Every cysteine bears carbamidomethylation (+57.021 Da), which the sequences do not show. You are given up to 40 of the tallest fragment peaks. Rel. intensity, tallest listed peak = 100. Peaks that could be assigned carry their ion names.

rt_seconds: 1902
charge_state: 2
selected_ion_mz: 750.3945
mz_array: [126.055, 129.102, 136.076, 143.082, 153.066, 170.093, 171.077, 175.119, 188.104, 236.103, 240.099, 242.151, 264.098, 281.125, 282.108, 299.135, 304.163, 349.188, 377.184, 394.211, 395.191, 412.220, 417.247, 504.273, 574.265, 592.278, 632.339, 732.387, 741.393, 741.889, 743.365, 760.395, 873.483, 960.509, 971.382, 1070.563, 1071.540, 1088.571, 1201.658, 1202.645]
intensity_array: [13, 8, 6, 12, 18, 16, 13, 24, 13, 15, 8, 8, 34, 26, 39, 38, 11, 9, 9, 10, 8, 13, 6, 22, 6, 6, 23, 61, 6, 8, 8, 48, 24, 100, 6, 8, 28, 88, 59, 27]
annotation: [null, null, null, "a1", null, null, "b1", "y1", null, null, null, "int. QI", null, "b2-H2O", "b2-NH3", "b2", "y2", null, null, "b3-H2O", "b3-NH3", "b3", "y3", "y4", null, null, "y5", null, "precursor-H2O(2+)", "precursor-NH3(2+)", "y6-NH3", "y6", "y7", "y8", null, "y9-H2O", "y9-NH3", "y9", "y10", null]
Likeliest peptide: [+42.0106]-QQIQSIQQSIER
Reliability: moderate
Neutral mass: 1498.774 Da

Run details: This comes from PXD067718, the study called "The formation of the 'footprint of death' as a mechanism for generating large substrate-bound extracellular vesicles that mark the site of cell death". The specimen is from Homo sapiens. Sample conditions: strain: A431; treatment: BH3-mimetic cocktail (ABT-737 plus S63845); dose: 2.5 µM ABT-737, 0.5 µM S63845. The protein sample was treated with trypsin for digestion. Run on Orbitrap Eclipse, fragmented with HCD.